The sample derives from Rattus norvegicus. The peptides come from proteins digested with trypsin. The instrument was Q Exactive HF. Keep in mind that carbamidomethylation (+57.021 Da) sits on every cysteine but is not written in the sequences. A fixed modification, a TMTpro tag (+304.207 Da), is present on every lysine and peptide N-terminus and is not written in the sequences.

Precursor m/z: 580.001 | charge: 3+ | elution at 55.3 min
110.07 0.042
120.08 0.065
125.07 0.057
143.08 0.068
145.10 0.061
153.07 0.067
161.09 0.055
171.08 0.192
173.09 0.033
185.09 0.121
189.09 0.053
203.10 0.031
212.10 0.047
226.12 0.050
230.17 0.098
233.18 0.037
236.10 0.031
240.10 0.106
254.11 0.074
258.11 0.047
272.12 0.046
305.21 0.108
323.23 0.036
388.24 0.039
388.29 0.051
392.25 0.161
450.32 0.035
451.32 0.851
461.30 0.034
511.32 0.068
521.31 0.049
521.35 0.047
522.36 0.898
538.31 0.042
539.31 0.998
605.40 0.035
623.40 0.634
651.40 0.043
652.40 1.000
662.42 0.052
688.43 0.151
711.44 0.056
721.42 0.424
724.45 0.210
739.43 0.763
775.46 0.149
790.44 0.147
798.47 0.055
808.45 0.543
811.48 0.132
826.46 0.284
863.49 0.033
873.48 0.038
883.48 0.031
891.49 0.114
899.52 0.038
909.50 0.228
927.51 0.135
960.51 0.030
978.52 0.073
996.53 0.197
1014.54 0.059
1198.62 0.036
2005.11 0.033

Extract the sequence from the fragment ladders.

For precursor m/z 580.001 and charge 3+: neutral mass 1736.981 Da.

y ions, from the C-terminus, starting at water plus a proton (19.018):
y1 451.32: +432.30 = K(+304.21)
y2 522.36: +71.04 = A
y3 623.40: +101.04 = T
y4 724.45: +101.05 = T
y5 811.48: +87.03 = S
Taking the last y ion from MH+ leaves 926.51 = a gap, left open

b ions in order from the N-terminus, measured from a proton (1.007):
b1 392.25: +391.24 = S with the terminal +304.21
b2 539.31: +147.06 = F
b3 652.40: +113.09 = L/I
b4 739.43: +87.03 = S
b5 826.46: +87.03 = S
b6 927.51: +101.05 = T
b7 1014.54: +87.03 = S

The spectrum is assigned to SFLSSTSTTAK, calculated mass 1736.981 Da. Caveat: nothing in these steps tells L from I.

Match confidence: very high
Peaks accounted for:
451.32: y1
522.36: y2
623.40: y3
724.45: y4
811.48: y5
392.25: b1
539.31: b2
652.40: b3
739.43: b4
826.46: b5
927.51: b6
1014.54: b7
605.40: y3-H2O
521.31: b2-H2O
721.42: b4-H2O
808.45: b5-H2O
909.50: b6-H2O
996.53: b7-H2O
1198.62: b9-H2O
511.32: a2
711.44: a4
798.47: a5
899.52: a6
145.10: internal-TA-CO
161.09: internal-ST-CO
171.08: internal-ST-H2O
173.09: internal-TA
185.09: internal-TT-H2O
189.09: internal-ST
203.10: internal-TT
120.08: immonium F
305.21: intact tag